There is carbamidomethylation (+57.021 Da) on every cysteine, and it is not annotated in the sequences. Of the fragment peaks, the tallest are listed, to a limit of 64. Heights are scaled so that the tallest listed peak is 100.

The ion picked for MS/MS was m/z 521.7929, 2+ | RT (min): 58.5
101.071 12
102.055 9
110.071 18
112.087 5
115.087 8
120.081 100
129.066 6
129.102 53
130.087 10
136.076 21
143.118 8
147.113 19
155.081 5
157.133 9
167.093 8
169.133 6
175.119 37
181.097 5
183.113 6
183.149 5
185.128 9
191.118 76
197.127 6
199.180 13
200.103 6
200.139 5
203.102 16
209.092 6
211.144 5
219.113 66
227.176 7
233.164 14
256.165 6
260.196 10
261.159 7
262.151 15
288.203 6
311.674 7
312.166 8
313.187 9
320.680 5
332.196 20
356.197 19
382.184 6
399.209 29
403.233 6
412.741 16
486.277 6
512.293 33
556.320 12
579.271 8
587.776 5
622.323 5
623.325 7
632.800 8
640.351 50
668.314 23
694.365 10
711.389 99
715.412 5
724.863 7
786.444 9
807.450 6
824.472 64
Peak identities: y(1)+ +R at 175.12 | y(2)+ +S at 262.15 | y(3)+ +H at 399.21 | y(4)+ +I at 512.29 | y(5)+ +Q at 640.35 | y(5)++ at 320.68 | y(6)+ +A at 711.39 | y(6)++ at 356.20 | y(7)+ +L at 824.47 | y(7)++ at 412.74 | y(8)++ +F at 486.28 | b(2)+ +AF at 219.11 | b(3)+ +L at 332.20 | b(4)+ +A at 403.23 | y(3)-NH3+ at 382.18 | y(5)-NH3+ at 623.33 | y(5)-H2O++ at 311.67 | y(5)-NH3++ at 312.17 | y(6)-NH3+ at 694.37 | y(7)-NH3+ at 807.45 | a(2)+ at 191.12 | int LA-CO at 157.13 | int LA at 185.13 | int AQ at 200.10 | int FL-CO at 233.16 | int FL at 261.16 | int LAQ at 313.19 | immonium Q at 101.07 | immonium H at 110.07 | immonium R-NH3 at 112.09 | immonium F at 120.08
Call: AFLAQIHSR - 99%
Modifications: none
Error: -0.7 ppm
Intensity explained: 70%
Bond coverage: 8 of 8
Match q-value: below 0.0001
Protein match: Dystrobrevin alpha (Dtna, Q9D2N4)
Residues: 672-680
Protein's organism: Mus musculus
Neutral mass: 1041.571 Da
Order taken from the database: none

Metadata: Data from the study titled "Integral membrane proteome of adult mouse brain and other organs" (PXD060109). The sample was obtained from Mus musculus. Experimental condition: genotype: wild type; material: bladder; extract: integral membrane fraction (carbonate-extracted); time: adult. Proteolysis: trypsin.